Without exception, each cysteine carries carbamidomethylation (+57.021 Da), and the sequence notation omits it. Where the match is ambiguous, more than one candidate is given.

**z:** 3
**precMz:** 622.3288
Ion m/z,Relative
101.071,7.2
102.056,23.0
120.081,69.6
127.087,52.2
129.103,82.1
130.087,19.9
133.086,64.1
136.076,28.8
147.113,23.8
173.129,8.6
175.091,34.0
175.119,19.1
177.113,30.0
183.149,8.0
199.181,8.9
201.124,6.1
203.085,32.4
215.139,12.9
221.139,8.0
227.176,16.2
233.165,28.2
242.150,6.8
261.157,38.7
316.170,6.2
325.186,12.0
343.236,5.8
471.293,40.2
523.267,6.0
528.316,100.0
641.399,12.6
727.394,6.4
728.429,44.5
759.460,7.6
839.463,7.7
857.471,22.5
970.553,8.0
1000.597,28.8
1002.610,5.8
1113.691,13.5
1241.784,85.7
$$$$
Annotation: y1 +K = 147.113, y2 +N = 261.157, y4 +PL = 471.293, y5 +G = 528.316, y6 +I = 641.399, y7 +S = 728.429, y8 +E = 857.471, y9 +L = 970.553, b2 +AM = 203.085, b3 +I = 316.170, y1-H2O = 129.103, y1-NH3 = 130.087, y8-H2O = 839.463, a2 = 175.091, int SI-CO = 173.129, int IL-CO = 199.181, int SI = 201.124, int TI = 215.139, int IL = 227.176, int PLN = 325.186, Imm-E = 102.056, Imm-Y = 136.076
Proposed peptide: AMIDYSTILESIGPLNK (99%)
Modified residues: none | Chemical formula: C83H137N19O27S | Monoisotopic mass: 1863.9652 Da | Error: -0.3 ppm | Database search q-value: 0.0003 | Taxon: Trypanosoma brucei | Order not shown by the fragments: A1-M2, D4-I8, P14-L15

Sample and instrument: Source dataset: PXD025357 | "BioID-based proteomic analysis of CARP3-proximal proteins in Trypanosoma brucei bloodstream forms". organism=Trypanosoma brucei. Sample conditions: material: cells; time: bloodstream form. Digestion of the proteins employed trypsin. Instrument: Q Exactive. Fragment peaks have been charge-reduced to 1+ wherever their charge could be determined.